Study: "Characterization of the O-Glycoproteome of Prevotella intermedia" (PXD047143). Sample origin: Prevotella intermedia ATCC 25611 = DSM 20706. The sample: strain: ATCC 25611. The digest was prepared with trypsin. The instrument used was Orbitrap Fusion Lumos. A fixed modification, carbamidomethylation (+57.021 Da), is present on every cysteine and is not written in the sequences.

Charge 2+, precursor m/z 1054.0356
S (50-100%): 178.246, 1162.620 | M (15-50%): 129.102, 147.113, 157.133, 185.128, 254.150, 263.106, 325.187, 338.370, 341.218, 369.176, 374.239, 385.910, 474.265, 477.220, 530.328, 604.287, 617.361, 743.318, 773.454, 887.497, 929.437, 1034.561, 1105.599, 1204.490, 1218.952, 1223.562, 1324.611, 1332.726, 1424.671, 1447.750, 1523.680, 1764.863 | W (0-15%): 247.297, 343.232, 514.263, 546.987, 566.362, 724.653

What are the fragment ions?
147.11 [y1 +K] | 374.24 [y4 +GGI] | 530.33 [y6 +GV] | 617.36 [y7 +S] | 773.45 [y8 +K(fo)] | 887.50 [y9 +N] | 1034.56 [y10 +F] | 1105.60 [y11 +A] | 1162.62 [y12 +G] | 1332.73 [y14 +GL] | 1447.75 [y15 +D] | 1764.86 [y18 +STE] | 185.13 [b2 +AI] | 129.10 [y1-H2O] | 254.15 [b3-H2O] | 325.19 [b4-H2O] | 157.13 [a2]

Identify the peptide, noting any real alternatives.
AISASTEDGLGAFNK(fo)SGVGGIK
Probability: 90%
Other contenders: none

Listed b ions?
b2.